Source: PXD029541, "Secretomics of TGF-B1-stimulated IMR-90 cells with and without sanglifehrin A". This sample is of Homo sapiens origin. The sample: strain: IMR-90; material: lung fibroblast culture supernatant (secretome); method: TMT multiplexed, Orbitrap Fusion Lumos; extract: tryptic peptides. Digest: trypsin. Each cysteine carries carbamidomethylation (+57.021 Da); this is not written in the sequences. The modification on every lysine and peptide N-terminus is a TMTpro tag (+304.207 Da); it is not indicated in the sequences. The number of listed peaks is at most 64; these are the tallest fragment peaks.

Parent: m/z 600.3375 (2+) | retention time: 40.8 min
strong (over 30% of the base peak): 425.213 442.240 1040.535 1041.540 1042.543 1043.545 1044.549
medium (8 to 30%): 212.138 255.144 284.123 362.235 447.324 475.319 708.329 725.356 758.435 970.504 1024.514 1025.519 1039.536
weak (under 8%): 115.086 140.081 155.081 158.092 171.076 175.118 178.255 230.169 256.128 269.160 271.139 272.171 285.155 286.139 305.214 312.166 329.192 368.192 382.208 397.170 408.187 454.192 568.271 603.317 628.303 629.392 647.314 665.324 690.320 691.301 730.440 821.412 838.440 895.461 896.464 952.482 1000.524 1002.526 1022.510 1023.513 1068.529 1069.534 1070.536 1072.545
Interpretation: GLPGEP[Oxidation]GPR
ID confidence: highly likely, 90%
Chemical formula: C46[13C]7H87N13[15N]2O16
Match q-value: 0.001
Taxon: Homo sapiens
Precursor neutral mass: 1198.660 Da
Order not shown by the fragments: none
Peak labels:
mz,ion
175.118,y1
272.171,y2
329.192,y3
442.240,y4
628.303,y6
725.356,y7
838.440,y8
362.235,b1
475.319,b2
629.392,b4
758.435,b5
158.092,y1-NH3
255.144,y2-NH3
312.166,y3-NH3
425.213,y4-NH3
708.329,y7-NH3
821.412,y8-NH3
447.324,a2
730.440,a5
284.123,int PGE
397.170,int PGEP[Oxidation]
454.192,int PGEP[Oxidation]G
305.214,intact tag